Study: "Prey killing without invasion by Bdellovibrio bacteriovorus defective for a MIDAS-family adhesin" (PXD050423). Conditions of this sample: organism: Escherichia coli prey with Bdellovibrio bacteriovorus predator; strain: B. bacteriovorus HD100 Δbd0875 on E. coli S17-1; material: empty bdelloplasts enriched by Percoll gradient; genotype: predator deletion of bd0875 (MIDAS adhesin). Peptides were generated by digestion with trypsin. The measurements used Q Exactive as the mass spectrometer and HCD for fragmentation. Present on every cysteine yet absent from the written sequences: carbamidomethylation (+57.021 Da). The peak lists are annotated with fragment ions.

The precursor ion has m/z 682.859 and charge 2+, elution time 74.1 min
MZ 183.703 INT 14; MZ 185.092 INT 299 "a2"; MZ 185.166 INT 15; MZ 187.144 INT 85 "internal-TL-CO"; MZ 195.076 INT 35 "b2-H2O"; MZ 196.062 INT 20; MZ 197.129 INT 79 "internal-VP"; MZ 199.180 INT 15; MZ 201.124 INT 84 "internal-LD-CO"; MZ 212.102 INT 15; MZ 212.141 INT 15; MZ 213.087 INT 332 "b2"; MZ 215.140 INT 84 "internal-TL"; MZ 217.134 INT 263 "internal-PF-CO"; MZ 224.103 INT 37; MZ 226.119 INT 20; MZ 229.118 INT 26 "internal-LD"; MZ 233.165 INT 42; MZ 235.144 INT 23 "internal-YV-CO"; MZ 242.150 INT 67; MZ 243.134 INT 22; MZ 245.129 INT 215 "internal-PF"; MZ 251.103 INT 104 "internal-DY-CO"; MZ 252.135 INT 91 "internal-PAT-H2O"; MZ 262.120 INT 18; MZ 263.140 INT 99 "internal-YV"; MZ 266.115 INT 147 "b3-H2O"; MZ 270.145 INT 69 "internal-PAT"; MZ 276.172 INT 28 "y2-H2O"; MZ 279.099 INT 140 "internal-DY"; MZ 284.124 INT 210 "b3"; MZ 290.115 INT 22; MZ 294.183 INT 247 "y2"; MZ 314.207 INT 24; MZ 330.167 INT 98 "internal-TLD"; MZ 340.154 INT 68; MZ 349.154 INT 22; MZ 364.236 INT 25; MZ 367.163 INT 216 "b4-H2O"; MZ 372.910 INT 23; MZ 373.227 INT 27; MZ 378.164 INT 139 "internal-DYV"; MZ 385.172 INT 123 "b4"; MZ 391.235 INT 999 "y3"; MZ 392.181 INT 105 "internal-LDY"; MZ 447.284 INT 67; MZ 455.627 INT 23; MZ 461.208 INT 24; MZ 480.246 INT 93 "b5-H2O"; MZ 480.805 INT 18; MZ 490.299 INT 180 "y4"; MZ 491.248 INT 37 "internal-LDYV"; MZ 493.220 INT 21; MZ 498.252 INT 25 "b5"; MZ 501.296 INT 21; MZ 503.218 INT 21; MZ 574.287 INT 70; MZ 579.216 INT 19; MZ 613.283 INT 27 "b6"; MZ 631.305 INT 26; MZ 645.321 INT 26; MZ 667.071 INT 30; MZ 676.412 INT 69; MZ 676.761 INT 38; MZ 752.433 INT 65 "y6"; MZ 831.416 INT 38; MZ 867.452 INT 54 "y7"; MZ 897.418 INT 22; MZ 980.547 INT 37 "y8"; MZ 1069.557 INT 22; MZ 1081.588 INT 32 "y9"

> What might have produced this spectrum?
DPATLDYVVPFK
Confidence: 0.99

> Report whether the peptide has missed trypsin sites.
There are none.